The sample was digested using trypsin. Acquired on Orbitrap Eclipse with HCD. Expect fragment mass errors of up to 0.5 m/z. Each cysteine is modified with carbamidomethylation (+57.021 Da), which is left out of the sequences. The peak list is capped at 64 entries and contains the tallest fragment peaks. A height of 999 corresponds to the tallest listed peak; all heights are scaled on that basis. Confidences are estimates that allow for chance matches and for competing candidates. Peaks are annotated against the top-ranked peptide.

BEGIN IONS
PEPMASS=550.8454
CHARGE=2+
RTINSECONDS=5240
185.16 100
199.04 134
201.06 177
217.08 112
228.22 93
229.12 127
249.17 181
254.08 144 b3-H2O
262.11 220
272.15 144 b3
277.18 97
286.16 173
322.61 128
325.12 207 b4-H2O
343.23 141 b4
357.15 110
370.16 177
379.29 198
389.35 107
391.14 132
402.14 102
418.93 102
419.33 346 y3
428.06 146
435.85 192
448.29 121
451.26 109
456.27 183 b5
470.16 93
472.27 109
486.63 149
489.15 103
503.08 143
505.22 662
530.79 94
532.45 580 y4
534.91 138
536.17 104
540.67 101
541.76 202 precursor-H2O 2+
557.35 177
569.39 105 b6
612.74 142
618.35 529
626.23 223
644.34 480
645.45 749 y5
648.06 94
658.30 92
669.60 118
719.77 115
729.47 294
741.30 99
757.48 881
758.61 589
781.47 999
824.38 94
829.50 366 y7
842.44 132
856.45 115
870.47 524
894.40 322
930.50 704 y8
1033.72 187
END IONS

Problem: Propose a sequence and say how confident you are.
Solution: AVTALLLPFR, near certain

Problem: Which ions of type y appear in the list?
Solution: y3, y4, y5, y7 and y8.

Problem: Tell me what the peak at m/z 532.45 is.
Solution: It is y4 at m/z 532.45: the last 4 residues (LPFR), charge 1+.

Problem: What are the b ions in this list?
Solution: b3, b4, b5 and b6.